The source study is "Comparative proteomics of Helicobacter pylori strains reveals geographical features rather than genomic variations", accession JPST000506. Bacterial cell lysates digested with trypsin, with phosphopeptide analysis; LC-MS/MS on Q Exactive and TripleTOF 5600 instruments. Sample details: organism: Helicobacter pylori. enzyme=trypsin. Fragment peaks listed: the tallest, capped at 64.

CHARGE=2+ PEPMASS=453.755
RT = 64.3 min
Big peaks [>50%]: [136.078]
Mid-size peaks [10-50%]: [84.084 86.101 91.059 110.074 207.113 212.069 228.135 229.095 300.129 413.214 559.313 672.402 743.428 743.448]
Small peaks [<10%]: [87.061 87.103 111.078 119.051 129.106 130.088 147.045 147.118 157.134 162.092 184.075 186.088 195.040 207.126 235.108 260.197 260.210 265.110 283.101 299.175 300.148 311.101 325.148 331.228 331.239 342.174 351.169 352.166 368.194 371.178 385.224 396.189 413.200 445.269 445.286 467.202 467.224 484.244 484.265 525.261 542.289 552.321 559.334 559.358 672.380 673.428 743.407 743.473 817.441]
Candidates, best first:
  YAINNALK, 99%
Theoretical neutral mass: 905.4971 Da; Stretches of unproven order: L7-K8
Ions assigned:
260.197  y2
331.239  y3
445.269  y4
559.313  y5
672.402  y6
743.448  y7
235.108  b2
130.088  y1-NH3
542.289  y5-NH3
207.113  a2
300.129  internal-NNA
413.214  internal-AINN
136.078  immonium Y